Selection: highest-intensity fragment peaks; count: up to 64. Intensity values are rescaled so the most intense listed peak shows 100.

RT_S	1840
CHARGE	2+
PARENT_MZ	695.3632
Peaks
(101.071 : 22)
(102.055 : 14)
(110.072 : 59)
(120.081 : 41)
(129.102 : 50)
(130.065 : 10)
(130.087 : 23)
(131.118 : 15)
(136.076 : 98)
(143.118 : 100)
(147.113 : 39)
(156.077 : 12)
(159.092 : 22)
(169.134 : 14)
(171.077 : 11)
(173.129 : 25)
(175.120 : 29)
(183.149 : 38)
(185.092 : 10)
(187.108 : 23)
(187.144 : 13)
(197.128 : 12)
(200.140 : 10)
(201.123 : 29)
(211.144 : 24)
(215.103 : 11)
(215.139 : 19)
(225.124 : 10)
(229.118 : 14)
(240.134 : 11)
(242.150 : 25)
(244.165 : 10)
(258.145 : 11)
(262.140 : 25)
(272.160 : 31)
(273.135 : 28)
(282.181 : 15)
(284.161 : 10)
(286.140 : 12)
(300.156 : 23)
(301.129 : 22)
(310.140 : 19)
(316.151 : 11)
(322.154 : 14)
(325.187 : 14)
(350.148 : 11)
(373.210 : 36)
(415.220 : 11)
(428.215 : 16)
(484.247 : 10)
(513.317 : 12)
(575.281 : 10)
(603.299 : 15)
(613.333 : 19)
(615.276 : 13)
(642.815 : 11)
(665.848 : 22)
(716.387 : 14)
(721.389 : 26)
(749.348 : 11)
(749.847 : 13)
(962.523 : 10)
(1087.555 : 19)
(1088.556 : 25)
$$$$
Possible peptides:
1. (+57.02)-IEQFVITEPEK (prob. 0.60)
2. IE(+57.02)QFVITEPEK (prob. 0.10)
3. other (prob. 0.30)
The peaks do not settle the modification site.
Neutral mass: 1388.712 Da
Interpreted peaks, taking the likeliest candidate:
143.118,a1
129.102,y1-H2O
120.081,immonium F
147.113,y1
373.210,y3
272.160,a2
300.156,b2
130.087,y1-NH3
101.071,immonium Q
428.215,b3
603.299,y5
102.055,immonium E
716.387,y6
258.145,y2-H2O
575.281,b4
962.523,y8

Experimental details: The sample was obtained from Saccharomyces cerevisiae. Sample details: material: affinity-purified protein complexes from cell lysate; medium: YPD rich medium; time: grown to OD600 1.0; extract: anti-FLAG or IgG bead affinity purification, on-bead trypsin digest. Proteolysis was carried out with trypsin. MS2 spectra: HCD, acquired on Q Exactive HF.